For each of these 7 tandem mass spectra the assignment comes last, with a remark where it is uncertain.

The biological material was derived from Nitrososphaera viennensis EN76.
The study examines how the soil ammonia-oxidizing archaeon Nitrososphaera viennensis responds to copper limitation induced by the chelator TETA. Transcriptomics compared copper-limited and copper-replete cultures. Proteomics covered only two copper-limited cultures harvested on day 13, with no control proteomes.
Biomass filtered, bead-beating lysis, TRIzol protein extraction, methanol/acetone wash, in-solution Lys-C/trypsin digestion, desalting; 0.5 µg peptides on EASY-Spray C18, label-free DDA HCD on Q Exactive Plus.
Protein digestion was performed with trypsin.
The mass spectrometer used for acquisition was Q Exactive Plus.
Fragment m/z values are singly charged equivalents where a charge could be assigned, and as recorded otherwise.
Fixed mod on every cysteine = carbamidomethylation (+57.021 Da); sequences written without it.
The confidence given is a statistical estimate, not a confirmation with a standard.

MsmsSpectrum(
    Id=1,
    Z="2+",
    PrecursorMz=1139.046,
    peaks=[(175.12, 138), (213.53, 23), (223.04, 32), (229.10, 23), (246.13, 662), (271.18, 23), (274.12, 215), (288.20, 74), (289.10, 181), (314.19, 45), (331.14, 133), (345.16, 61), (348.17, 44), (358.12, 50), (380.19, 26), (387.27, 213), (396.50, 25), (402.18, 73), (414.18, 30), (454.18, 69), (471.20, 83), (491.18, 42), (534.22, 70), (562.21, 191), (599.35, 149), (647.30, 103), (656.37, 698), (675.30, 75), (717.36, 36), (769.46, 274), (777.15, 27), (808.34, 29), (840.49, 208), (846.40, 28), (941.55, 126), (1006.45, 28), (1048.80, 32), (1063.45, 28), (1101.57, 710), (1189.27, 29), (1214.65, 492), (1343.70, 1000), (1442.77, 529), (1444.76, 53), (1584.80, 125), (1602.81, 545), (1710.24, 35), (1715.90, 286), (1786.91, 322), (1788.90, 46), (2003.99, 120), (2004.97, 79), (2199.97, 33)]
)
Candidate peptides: no reliable match

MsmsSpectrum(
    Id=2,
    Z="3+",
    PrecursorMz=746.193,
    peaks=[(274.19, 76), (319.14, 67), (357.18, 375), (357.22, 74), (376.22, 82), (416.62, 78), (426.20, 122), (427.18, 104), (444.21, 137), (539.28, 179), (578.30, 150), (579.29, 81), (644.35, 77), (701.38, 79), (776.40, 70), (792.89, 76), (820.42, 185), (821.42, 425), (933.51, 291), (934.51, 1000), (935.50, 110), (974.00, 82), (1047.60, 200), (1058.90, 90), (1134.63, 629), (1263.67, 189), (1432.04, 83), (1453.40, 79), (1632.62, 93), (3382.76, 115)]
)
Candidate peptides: unidentified

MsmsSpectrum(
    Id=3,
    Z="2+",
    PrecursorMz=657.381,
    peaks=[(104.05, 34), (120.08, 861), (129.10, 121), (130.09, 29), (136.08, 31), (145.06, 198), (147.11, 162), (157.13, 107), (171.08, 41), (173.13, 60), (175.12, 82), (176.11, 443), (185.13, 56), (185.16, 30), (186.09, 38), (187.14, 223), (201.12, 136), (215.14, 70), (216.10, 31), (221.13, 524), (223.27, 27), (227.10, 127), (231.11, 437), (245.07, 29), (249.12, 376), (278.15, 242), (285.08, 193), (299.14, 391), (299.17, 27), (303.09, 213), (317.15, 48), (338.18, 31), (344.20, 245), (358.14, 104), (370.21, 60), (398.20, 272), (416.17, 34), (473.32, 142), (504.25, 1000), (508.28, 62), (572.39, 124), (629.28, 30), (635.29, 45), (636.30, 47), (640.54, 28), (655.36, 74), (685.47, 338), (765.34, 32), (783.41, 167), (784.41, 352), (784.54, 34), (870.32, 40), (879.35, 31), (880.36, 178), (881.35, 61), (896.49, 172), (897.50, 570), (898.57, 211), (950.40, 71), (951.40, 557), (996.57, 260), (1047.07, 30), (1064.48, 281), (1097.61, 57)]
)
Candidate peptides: not identified

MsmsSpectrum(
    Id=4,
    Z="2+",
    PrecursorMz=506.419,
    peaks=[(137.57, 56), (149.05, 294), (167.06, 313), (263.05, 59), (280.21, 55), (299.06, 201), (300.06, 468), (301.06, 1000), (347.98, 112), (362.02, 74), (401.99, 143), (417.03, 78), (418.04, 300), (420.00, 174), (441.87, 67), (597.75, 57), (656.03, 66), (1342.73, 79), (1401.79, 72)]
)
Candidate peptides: none found

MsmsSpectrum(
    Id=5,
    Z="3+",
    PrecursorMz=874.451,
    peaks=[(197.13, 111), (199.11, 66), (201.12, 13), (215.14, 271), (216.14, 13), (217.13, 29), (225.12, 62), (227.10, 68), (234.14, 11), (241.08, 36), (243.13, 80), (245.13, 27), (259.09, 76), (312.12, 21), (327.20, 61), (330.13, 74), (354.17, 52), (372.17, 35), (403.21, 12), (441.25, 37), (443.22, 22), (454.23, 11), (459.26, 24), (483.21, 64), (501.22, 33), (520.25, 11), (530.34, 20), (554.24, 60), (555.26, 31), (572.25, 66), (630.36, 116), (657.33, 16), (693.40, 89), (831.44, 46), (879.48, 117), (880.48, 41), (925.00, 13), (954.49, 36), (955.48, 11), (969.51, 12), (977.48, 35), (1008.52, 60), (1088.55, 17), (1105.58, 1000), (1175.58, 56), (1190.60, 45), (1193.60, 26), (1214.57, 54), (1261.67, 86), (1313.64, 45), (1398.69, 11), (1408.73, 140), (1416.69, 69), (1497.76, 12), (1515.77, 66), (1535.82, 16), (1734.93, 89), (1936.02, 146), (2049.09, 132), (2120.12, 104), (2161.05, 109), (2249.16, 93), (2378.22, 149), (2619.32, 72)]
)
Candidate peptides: no peptide assigned

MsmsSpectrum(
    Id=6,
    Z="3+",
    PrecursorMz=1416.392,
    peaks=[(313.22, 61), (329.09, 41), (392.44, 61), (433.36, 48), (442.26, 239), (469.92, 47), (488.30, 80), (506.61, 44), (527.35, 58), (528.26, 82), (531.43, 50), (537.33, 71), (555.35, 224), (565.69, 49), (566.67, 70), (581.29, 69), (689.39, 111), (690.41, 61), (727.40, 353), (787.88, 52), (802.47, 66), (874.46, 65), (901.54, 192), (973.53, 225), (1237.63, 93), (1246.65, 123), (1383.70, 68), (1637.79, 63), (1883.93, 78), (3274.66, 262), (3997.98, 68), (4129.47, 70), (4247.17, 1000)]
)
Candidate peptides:
1. KALELGDFVTYNLATTVLADEVKDEQHTEDVLNSLEVK - probable, 90%
Molecular formula: C187H300N46O66 | Order not shown by the fragments: K1-L3, G6-D7, T10-Y11, N12-V22, K23-Q26, T28-D30, N33-S34, L35-K38
Fragment ions: 4247.17 (prec), 727.40 (b7), 3274.66 (y29), 442.26 (b4), 973.53 (b9), 555.35 (b5), 901.54 (y8), 1246.65 (y11), 689.39 (y6), 1237.63 (b11), 488.30 (y4), 1883.93 (y16), 537.33 (b5-H2O), 1383.70 (y12), 802.47 (y7), 874.46 (b8), 1637.79 (y29²⁺), 313.22 (b3), 527.35 (a5)

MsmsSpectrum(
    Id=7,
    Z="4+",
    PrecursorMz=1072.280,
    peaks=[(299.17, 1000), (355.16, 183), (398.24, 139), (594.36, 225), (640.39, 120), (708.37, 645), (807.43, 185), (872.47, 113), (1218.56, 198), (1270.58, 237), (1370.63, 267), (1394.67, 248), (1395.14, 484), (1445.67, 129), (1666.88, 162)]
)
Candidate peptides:
1. LGQVTLMQLDGKLTPEQFSECLDKAITGCNMVYEIQR - uncertain, 60%
Fragment ions: 299.17 (b3), 708.37 (y5), 1370.63 (y11), 1394.67 (y23²⁺), 594.36 (b6-H2O), 807.43 (y6), 355.16 (internal PEQ), 398.24 (b4)